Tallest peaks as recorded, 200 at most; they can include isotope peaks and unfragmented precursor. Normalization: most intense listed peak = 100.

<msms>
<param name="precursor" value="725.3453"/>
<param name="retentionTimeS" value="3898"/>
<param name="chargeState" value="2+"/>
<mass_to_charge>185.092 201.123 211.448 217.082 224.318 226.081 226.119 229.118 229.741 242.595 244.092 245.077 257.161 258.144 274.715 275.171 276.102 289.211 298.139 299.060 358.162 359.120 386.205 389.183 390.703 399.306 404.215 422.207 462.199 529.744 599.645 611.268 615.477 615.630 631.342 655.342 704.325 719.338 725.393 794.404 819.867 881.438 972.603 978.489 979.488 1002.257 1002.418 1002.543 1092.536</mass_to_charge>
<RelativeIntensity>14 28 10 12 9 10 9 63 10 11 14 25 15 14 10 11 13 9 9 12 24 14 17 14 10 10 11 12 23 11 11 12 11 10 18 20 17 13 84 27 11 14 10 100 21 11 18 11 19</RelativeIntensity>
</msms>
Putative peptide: IDENPSYNIEQK (0.99)
Molecular formula: C62H96N16O24; Calculated monoisotopic mass: 1448.6783 Da; Mass error: -1.6 ppm; Explained intensity: 57%; Protein: non-specific serine/threonine protein kinase (CT1526, Q8KC98); Location: 571-582; Neutral mass: 1448.676 Da
Peak labels: y2 at 275.171 | y3 at 404.215 | y5 at 631.342 | y6 at 794.404 | y7 at 881.438 | y8 at 978.489 | y9 at 1092.536 | b2 at 229.118 | b3 at 358.162 | y2-H2O at 257.161 | y2-NH3 at 258.144 | y3-H2O at 386.205 | a2 at 201.123 | int. PS at 185.092 | int. DE-CO at 217.082 | int. EN-H2O at 226.081 | int. EN at 244.092 | int. DE at 245.077 | int. DEN at 359.120 | int. NPSY at 462.199 | int. PSYNIE at 704.325 | y8+i at 979.488

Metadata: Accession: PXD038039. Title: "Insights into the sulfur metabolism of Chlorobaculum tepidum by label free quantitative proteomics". Derived from Chlorobaculum tepidum TLS. Recorded for this sample: material: whole cell lysate; time: 40 hours post incubation. The protease here was trypsin. Fragment ions were generated by HCD.